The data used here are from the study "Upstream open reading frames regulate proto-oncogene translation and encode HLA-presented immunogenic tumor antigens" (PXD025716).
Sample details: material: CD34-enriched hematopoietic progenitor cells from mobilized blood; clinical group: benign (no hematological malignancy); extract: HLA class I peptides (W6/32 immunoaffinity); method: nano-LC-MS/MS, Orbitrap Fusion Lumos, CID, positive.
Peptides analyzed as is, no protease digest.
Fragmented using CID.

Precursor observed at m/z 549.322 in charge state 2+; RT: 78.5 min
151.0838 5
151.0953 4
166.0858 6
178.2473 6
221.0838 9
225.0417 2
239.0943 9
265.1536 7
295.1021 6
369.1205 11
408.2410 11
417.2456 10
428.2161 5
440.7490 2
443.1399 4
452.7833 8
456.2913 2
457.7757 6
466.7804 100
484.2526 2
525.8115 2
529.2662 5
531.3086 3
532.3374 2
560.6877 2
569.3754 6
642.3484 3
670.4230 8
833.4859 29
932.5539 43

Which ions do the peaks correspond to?
  166.09 y_1 +F
  265.15 y_2 +V
  428.22 y_3 +Y
  529.27 y_4 +T
  642.35 y_5 +L
  456.29 b_4
  569.38 b_5 +L
  670.42 b_6 +T
  833.49 b_7 +Y
  417.25 b_7++
  932.55 b_8 +V
  466.78 b_8++
  408.24 b_7-H2O++
  457.78 b_8-H2O++

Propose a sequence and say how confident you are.
1) RSLVLTYVF 99%